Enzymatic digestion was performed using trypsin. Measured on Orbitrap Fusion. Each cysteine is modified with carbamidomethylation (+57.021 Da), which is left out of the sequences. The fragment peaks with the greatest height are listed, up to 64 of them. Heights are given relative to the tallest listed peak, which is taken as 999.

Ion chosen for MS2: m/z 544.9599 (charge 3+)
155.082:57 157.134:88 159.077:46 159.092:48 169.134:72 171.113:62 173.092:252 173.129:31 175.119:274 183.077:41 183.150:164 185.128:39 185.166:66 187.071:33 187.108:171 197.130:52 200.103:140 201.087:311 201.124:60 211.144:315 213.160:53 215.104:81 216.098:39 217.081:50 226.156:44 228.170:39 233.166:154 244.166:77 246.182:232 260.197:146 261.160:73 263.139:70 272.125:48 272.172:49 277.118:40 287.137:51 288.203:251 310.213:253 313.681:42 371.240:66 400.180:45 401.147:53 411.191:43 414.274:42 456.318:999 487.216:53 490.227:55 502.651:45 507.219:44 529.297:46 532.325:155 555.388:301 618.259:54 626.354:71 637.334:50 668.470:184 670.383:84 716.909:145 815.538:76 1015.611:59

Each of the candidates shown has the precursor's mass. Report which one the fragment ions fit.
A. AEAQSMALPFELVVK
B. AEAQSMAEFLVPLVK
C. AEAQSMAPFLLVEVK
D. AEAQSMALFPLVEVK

B, namely AEAQSMAEFLVPLVK. Matched fragment ions of the b and y series: 9 for A, 12 for B, 8 for C and 8 for D.

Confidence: 0.99
Peak identities:
- y4, 456.32
- internal PL, 211.14
- b2, 201.09
- y5, 555.39
- internal LVP, 310.21
- a2, 173.09
- y2, 246.18
- y6, 668.47
- internal PL-28, 183.15
- internal FL-28, 233.17
- y13^2, 716.91
- internal AQ, 200.10
- y7, 815.54
- internal FL, 261.16
- internal VP-28, 169.13
- internal LV-28, 185.17
- y9, 1015.61
- b6, 618.26
- b5, 487.22
- internal LV, 213.16
- internal VP, 197.13
- internal AQS, 287.14
- b3, 272.13
- b4, 400.18
- b2-18, 183.08
- internal EF, 277.12
- internal QS, 216.10
- y2-18, 228.17